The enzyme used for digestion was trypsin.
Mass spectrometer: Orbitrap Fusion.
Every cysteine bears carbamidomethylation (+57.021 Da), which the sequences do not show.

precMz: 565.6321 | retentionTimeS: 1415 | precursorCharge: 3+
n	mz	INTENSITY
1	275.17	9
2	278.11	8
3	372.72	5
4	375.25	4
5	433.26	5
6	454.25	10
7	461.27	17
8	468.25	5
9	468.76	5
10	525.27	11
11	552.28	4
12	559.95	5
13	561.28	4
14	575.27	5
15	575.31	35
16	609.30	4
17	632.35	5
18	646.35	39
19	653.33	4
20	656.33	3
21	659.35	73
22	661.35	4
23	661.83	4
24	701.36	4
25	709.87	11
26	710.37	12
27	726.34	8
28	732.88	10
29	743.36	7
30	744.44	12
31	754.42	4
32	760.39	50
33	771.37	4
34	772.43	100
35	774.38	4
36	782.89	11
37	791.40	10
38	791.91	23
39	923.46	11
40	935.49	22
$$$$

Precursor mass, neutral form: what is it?
First m/z − 1.00728, then × 3: 1693.874 Da.

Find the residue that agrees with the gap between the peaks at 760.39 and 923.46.
For a gap of 163.07, the match is tyrosine (Y), with residue mass 163.06.

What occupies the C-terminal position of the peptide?
K (lysine).

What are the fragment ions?
  275.17 y3 +AGK
  461.27 y5 +SV
  575.31 y6 +N
  646.35 y7 +A
  760.39 y8 +N
  923.46 y9 +Y
  709.87 y13^2
  791.40 y14^2 +Y
  433.26 b3 +IYR
  659.35 b5 +PE
  772.43 b6 +I
  935.49 b7 +Y
  468.25 b7^2
  525.27 b8^2 +N
  743.36 y8-NH3
  701.36 y13-NH3^2
  782.89 y14-NH3^2
  754.42 b6-H2O
  552.28 b9-NH3^2
  609.30 b10-NH3^2
  744.44 a6
  559.95 prec-NH3^3
  278.11 int YN
  710.37 y13^2+i

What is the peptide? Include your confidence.
* IYRPEIYNANSVAGK | 99%

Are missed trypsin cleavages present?
No.

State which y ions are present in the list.
y3, y5, y6, y7, y8, y9, y13 and y14.

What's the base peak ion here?
The peak at m/z 772.43 comes from b6, that is, the first 6 residues (IYRPEI), charge 1+.

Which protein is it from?
DUF1852 domain containing protein (BB050_02807, A0AAC9D0V7, Flavobacterium anhuiense), residues 281 to 295; the same sequence is also encoded elsewhere (other genes: 1).